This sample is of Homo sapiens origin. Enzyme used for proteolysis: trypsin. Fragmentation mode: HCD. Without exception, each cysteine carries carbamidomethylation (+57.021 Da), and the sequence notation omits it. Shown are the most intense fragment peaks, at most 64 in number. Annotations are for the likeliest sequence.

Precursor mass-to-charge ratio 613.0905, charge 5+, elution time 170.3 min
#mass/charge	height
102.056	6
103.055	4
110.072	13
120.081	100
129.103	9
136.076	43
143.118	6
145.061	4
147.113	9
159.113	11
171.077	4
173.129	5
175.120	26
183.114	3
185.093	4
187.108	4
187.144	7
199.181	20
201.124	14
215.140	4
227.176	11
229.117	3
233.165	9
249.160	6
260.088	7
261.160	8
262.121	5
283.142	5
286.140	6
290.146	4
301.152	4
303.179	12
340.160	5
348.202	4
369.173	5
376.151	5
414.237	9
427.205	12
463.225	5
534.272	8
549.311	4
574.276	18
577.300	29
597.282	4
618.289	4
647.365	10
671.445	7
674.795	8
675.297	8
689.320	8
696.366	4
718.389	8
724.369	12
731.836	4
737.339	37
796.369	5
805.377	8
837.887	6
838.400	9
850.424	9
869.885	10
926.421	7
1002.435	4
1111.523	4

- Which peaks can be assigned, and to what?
  102.056 imm. E | 110.072 imm. H | 120.081 imm. F | 136.076 imm. Y | 145.061 int. SG | 175.120 y1 | 199.181 int. LL-CO | 201.124 int. DL-CO | 227.176 int. LL | 229.117 int. DL | 233.165 int. FI-CO | 260.088 int. SGD | 261.160 int. FI | 262.121 int. FN | 283.142 b3-H2O | 286.140 int. GDL | 290.146 y2 | 301.152 b3 | 369.173 y5^2 | 414.237 b4 | 427.205 y3 | 463.225 b8^2 | 574.276 y4 | 577.300 b5 | 597.282 b11-NH3^2 | 689.320 y10^2 | 724.369 b6 | 737.339 y5 | 796.369 y12^2 | 837.887 y13-CH4SO^2 | 850.424 y6 | 869.885 y13^2 | 926.421 y14^2 | 1111.523 y8

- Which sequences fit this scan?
  KGDLYFNSGDLLM[Oxidation]VDHENFIYFHDR
Assignment confidence: firm, 99%